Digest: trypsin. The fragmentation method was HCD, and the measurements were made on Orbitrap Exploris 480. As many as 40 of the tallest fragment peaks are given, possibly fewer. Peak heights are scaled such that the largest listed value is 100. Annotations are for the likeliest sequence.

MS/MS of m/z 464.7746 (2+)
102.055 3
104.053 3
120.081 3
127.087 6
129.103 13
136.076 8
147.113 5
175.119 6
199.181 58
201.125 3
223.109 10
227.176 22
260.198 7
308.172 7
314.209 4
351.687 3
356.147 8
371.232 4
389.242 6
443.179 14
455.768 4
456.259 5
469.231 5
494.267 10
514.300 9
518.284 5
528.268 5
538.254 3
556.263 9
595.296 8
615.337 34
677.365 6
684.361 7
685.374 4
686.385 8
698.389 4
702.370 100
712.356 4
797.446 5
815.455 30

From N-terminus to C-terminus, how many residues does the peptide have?
The peptide has 8 residues.

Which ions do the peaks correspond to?
147.113,y1
260.198,y2
389.242,y3
518.284,y4
615.337,y5
308.172,y5^2+
702.370,y6
351.687,y6^2+
815.455,y7
227.176,b2
314.209,b3
129.103,y1-H2O
371.232,y3-H2O
684.361,y6-H2O
797.446,y7-H2O
199.181,a2
455.768,prec-H2O^2+
456.259,prec-NH3^2+
201.125,int. LS
356.147,int. PEE
443.179,int. SPEE
469.231,int. PEEL
102.055,imm(E)

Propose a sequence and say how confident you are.
1) ILSPEELK, 99%

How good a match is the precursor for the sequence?
Referenced to the computed m/z of 464.7711, the error is +7.5 ppm.

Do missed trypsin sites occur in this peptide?
None present.